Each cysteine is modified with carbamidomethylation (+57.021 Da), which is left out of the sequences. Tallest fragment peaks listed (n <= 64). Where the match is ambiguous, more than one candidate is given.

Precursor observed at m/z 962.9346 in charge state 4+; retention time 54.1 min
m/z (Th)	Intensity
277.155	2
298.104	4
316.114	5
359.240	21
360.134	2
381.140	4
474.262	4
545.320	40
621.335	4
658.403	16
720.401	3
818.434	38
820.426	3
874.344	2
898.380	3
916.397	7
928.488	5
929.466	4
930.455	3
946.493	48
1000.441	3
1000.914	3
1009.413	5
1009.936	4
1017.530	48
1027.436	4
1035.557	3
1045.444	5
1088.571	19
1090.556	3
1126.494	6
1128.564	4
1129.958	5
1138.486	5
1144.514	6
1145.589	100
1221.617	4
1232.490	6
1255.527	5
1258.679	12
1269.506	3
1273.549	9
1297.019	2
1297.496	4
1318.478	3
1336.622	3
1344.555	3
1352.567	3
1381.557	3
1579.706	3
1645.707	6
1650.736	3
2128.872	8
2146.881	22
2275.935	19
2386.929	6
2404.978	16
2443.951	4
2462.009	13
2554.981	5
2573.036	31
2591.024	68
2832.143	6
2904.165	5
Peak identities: y3 +LAR (359.240), y4 +W (545.320), y5 +I (658.403), y6 +C (818.434), y7 +Q (946.493), y8 +A (1017.530), y9 +A (1088.571), y10 +G (1145.589), y11 +I (1258.679), b9 (916.397), b10 +E (1045.444), b11 +V (1144.514), b12 +E (1273.549), b15 +KED (1645.707), b20 (2146.881), b21 +E (2275.935), b22 +E (2404.978), b23 +G (2462.009), b24 +E (2591.024), b25^2+ +I (1352.567), y7-NH3 (929.466), y10-NH3 (1128.564), y11-NH3^2+ (621.335), b9-H2O (898.380), b10-H2O (1027.436), b11-H2O (1126.494), b19-NH3^2+ (1000.914), b20-H2O (2128.872), b21-NH3^2+ (1129.958), b24-H2O (2573.036), int. EEG-H2O (298.104), int. EEG (316.114), int. AQC (360.134)
Assignment: EGTEEGNKAEVEKEDGEGEEEEGEIGAAQCIWLAR
Probability: 0.95
PTMs: only the fixed ones; Elemental formula: C158H246N44O66S; Cleavages seen: 18 of 34; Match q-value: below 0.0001; From protein: Actin patches distal protein 1 (SMACR_07914, A0A8S8ZQ13); Position in protein: 344-378; Protein's organism: Sordaria macrospora; Observed mass: 3847.709 Da

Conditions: Sample from Sordaria macrospora. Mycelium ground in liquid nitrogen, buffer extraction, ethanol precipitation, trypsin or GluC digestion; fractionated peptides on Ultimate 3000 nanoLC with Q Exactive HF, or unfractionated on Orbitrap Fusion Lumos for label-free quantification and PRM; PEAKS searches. The sample: strain: R19027 (wild type); genotype: wild type; genome: PRJNA391581; material: mycelium; time: 7 days; medium: BMM liquid medium; method: trypsin digestion, pH 8. Proteins were subjected to digestion with trypsin.